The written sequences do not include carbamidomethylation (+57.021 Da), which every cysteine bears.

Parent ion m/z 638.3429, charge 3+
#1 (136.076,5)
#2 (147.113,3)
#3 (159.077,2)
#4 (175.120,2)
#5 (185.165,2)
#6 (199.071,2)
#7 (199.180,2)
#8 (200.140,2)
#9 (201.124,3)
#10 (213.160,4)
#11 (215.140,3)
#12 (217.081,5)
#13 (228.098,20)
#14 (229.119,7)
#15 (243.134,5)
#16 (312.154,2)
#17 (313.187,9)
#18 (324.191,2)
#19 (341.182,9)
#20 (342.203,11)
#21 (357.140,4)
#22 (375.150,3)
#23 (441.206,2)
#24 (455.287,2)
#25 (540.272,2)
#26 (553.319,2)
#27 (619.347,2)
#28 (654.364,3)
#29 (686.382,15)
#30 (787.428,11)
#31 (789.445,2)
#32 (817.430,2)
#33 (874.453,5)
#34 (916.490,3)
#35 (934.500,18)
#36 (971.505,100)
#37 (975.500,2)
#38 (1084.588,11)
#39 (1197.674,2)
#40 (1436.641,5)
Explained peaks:
ion	m/z
y1	175.120
y4	553.319
y5	654.364
y6	817.430
y7	874.453
y8	971.505
y9	1084.588
y10	1197.674
b2	159.077
b4	375.150
b3-H2O	228.098
b4-H2O	357.140
int VL-CO	185.165
int SE-H2O	199.071
int EV-CO	201.124
int VL	213.160
int EI-CO	215.140
int SE	217.081
int EV	229.119
int EI	243.134
int IEV-H2O	324.191
int IEV	342.203
int IEVL	455.287
imm(Y)	136.076
Assignment: ASSEIEVLLPGYTHLQR, probability 99%
Monoisotopic mass: 1912.0054 Da
Bonds covered: 10 of 16
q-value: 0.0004
Protein match: Argininosuccinate lyase (NEMVEDRAFT_v1g172052, A7SM51)
Location: 130-146
Organism: Nematostella vectensis
Neutral mass: 1912.007 Da
Order not shown by the fragments: A1-S2, S3-E4, I5-V7, H14-Q16

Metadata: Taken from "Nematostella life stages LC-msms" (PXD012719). Organism of origin: Nematostella vectensis. Proteins were subjected to digestion with trypsin. Acquisition instrument: Q Exactive. Fragments with a clear isotope pattern were recalculated as singly charged ions.